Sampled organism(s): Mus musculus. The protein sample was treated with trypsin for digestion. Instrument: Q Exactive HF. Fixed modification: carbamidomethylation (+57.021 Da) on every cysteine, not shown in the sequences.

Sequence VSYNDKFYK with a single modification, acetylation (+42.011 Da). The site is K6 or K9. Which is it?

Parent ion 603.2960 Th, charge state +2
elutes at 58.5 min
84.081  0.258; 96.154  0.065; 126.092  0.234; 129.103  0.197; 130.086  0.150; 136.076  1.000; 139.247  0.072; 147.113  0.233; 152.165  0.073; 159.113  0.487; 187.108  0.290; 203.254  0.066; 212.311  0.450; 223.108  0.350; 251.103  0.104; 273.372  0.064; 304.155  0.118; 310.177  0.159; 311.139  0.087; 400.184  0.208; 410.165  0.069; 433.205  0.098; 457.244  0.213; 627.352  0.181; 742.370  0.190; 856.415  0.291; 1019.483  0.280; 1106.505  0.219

It is K6, and not K9, that fits y1 at 147.113, y2 at 310.177 and y3 at 457.244. The modification resides on K6; written in full, VSYNDK[Acetyl]FYK.

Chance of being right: 99%
Peak identities: [(147.113, "y1 +K"), (310.177, "y2 +Y"), (457.244, "y3 +F"), (627.352, "y4 +K[Acetyl]"), (742.370, "y5 +D"), (856.415, "y6 +N"), (1019.483, "y7 +Y"), (1106.505, "y8 +S"), (187.108, "b2 +VS"), (129.103, "y1-H2O"), (130.086, "y1-NH3"), (159.113, "a2"), (223.108, "internal-SY-CO"), (251.103, "internal-SY"), (311.139, "internal-FY"), (400.184, "internal-NDK[Acetyl]"), (84.081, "imm(K-NH3)"), (126.092, "imm(K(ac)-NH3)"), (136.076, "imm(Y)")]